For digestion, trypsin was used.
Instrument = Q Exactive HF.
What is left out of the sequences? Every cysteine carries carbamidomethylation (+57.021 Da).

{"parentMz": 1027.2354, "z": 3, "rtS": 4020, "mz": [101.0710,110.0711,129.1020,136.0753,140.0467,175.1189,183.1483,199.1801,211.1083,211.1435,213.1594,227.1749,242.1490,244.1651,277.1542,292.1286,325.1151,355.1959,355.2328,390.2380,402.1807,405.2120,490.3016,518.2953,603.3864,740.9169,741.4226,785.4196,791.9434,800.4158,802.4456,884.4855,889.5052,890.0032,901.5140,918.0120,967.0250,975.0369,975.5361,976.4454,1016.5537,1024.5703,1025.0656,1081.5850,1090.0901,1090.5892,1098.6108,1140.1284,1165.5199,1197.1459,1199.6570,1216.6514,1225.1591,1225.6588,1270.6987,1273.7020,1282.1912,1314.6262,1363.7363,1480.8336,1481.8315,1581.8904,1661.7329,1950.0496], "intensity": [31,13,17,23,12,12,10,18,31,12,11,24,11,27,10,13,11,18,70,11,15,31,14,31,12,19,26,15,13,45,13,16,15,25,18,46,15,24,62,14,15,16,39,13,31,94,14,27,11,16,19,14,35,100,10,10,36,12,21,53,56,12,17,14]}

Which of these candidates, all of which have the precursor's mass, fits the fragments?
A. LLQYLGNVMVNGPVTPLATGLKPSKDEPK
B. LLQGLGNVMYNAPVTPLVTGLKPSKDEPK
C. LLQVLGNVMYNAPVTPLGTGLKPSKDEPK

Answer: A, LLQYLGNVMVNGPVTPLATGLKPSKDEPK. For the b and y ions, the match counts are 19 for A, 6 for B and 8 for C.

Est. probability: 0.99
Peak identities: {"355.2328": "b3", "1481.8315": "y14 iso1", "1480.8336": "y14", "918.0120": "y18^2", "800.4158": "y7", "1225.1591": "y24^2", "1090.0901": "y21^2", "405.2120": "LQY internal", "101.0710": "imm. Q", "518.2953": "b4", "244.1651": "y2", "741.4226": "y14^2 iso1", "890.0032": "y17^2 iso1", "227.1749": "b2", "975.0369": "y19^2", "136.0753": "imm. Y", "740.9169": "y14^2", "1199.6570": "y11", "355.1959": "y3-H2O", "199.1801": "a2", "901.5140": "b8", "129.1020": "y1-H2O", "884.4855": "b8-NH3", "1024.5703": "y20^2", "785.4196": "b7-NH3", "889.5052": "y17^2", "402.1807": "GNVM internal", "1098.6108": "y10", "490.3016": "a4", "1216.6514": "y24-NH3^2", "292.1286": "QY internal", "1081.5850": "y10-NH3", "802.4456": "b7", "1581.8904": "y15", "211.1435": "PL internal", "242.1490": "LQ internal", "183.1483": "PL-CO internal", "1270.6987": "y12", "277.1542": "YL internal"}